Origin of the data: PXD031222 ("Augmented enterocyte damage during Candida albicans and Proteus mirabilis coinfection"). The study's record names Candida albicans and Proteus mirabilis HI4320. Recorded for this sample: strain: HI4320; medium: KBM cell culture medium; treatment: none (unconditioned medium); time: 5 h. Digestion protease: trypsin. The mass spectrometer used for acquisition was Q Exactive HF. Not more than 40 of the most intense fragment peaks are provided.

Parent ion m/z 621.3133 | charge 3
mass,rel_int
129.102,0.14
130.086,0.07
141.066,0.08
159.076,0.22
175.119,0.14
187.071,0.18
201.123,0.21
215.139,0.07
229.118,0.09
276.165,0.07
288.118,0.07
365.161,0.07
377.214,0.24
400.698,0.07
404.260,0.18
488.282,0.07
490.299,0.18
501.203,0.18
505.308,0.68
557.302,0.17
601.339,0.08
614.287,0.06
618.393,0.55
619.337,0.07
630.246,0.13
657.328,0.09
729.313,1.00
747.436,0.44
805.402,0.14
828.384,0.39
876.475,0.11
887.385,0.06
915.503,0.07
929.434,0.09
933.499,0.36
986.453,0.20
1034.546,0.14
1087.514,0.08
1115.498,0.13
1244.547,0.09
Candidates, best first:
#1 VENRDDVTGEELTTRK, almost certain
Modifications: none | Precursor error: +0.2 ppm | Backbone bonds with an ion: 10 of 15 | Protein: Adenylate kinase (adk, B4F1Q2) | Location: 142-157 | Order taken from the database: V1-E2, N3-D5, T14-K16
Annotated peaks: 404.260 y3+; 505.308 y4+; 618.393 y5+; 747.436 y6+; 876.475 y7+; 933.499 y8+; 1034.546 y9+; 229.118 b2+; 614.287 b5+; 729.313 b6+; 365.161 b6++; 828.384 b7+; 929.434 b8+; 986.453 b9+; 1115.498 b10+; 1244.547 b11+; 129.102 y1-H2O+; 130.086 y1-NH3+; 488.282 y4-NH3+; 201.123 a2+; 141.066 int(TG-H2O); 159.076 int(TG); 187.071 int(GE); 215.139 int(LT); 288.118 int(TGE); 501.203 int(NRDD)